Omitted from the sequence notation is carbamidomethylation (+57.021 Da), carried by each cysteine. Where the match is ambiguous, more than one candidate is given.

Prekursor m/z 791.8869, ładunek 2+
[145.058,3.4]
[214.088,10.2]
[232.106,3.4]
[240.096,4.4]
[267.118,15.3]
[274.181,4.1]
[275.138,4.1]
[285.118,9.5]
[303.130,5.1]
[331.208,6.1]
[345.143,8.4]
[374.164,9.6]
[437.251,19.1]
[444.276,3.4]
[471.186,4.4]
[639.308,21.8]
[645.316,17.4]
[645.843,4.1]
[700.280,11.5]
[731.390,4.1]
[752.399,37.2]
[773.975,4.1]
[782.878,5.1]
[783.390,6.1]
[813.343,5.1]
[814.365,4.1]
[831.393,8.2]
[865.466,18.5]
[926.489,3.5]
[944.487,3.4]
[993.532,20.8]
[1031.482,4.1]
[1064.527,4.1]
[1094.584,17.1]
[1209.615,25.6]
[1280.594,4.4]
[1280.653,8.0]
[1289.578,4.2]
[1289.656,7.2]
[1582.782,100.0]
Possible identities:
  SGSAADTQIISDYVR (very high)
Molecular formula: C66H107N19O26
Mass error: -2.7 ppm
Share of listed intensity explained: 54%
Cleavages seen: 10 of 14
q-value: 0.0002
Fragment ions: 145.058 is b2 | 285.118 is b4-H2O | 303.130 is b4 | 345.143 is DTQ internal | 374.164 is b5 | 437.251 is y3 | 471.186 is b6-H2O | 639.308 is y5 | 700.280 is b8-H2O | 752.399 is y6 | 782.878 is prec-H2O^2 | 783.390 is prec-NH3^2 | 814.365 is b9-NH3 | 831.393 is b9 | 865.466 is y7 | 993.532 is y8 | 1031.482 is b11 | 1094.584 is y9 | 1209.615 is y10 | 1280.653 is y11

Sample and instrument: The proteins were cleaved with trypsin. Spectra from TripleTOF 5600.